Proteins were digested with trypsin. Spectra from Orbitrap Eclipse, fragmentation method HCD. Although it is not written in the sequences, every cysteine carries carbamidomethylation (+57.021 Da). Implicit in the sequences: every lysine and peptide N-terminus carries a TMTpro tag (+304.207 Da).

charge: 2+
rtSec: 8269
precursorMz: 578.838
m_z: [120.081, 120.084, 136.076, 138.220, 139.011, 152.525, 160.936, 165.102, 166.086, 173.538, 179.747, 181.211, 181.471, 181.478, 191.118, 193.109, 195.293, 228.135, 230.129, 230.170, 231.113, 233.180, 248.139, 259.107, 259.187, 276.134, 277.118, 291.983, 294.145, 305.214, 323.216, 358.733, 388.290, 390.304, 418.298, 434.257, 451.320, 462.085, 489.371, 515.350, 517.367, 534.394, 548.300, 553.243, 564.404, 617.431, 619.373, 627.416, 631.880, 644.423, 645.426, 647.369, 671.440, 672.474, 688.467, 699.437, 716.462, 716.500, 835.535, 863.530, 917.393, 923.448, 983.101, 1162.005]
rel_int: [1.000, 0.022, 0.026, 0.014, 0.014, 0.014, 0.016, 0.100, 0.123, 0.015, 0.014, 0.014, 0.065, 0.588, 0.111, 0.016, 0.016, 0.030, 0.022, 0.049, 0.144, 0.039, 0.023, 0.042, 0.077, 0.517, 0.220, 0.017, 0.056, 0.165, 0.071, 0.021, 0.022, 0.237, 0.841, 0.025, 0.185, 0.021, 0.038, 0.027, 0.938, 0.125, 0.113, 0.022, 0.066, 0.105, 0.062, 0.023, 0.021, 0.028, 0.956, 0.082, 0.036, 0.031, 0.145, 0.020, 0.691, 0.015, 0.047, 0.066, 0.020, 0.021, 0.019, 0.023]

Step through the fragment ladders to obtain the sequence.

Precursor at m/z 578.838 and 2+, hence neutral mass 1155.661 Da.

b ladder (N-terminus first), start = proton (1.007):
b1 418.298: +417.291 = L/I with the terminal +304.21
b2 517.367: +99.069 = V
b3 645.426: +128.059 = Q
b4 716.462: +71.036 = A
b5 863.530: +147.068 = F
Remainder from the last b ion to MH+ minus water: 275.13 = a gap that may be F + Q (this step gives no order)

What the steps support is LVQAF[275.13 Da]; they leave the rest open. Any L could be I.

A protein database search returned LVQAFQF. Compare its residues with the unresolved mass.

QF weighs 275.127, for the gap of 275.13.
Its calculated mass is 1155.661 Da, and the precursor gives 1155.661.

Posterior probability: 99%
Fragment annotation: 166.086 = y1, 294.145 = y2, 418.298 = b1, 517.367 = b2, 645.426 = b3, 716.462 = b4, 863.530 = b5, 276.134 = y2-H2O, 277.118 = y2-NH3, 627.416 = b3-H2O, 699.437 = b4-NH3, 390.304 = a1, 489.371 = a2, 617.431 = a3, 688.467 = a4, 835.535 = a5, 228.135 = internal VQ, 120.081 = Imm-F, 305.214 = whole tag